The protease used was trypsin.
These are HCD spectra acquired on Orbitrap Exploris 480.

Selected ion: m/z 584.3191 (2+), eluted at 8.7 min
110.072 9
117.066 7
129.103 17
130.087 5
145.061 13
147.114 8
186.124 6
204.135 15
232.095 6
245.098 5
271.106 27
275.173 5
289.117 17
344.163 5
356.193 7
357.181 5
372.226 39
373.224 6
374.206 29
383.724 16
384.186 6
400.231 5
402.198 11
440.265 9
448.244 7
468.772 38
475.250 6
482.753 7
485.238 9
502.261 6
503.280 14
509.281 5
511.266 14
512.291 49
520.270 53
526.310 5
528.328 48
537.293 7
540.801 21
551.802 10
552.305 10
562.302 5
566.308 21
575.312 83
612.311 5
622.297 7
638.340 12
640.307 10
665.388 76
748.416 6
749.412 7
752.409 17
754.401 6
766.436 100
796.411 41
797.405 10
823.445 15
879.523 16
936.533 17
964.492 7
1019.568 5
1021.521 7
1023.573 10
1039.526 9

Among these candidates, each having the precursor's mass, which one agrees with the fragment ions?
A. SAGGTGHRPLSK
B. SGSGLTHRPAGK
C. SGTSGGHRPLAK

Choice B (SGSGLTHRPAGK). Matched b and y ions per candidate: 4 for A, 25 for B and 7 for C.

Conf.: 0.99
Peak identities: 110.072 imm. H, 117.066 a2, 129.103 y1-H2O, 130.087 y1-NH3, 145.061 b2, 147.114 y1, 186.124 y2-H2O, 204.135 y2, 232.095 b3, 271.106 b4-H2O, 275.173 y3, 289.117 b4, 372.226 y4, 374.206 a5, 383.724 y7²⁺, 384.186 b5-H2O, 402.198 b5, 440.265 y8²⁺, 468.772 y9²⁺, 482.753 b10²⁺, 485.238 b6-H2O, 502.261 b11-H2O²⁺, 503.280 y10-H2O²⁺, 511.266 b11²⁺, 512.291 y10²⁺, 528.328 y5, 540.801 y11²⁺, 575.312 p-H2O²⁺, 612.311 a7, 622.297 b7-H2O, 640.307 b7, 665.388 y6, 748.416 y7-H2O, 749.412 y7-NH3, 766.436 y7, 796.411 b8, 879.523 y8, 936.533 y9, 964.492 b10, 1021.521 b11, 1023.573 y10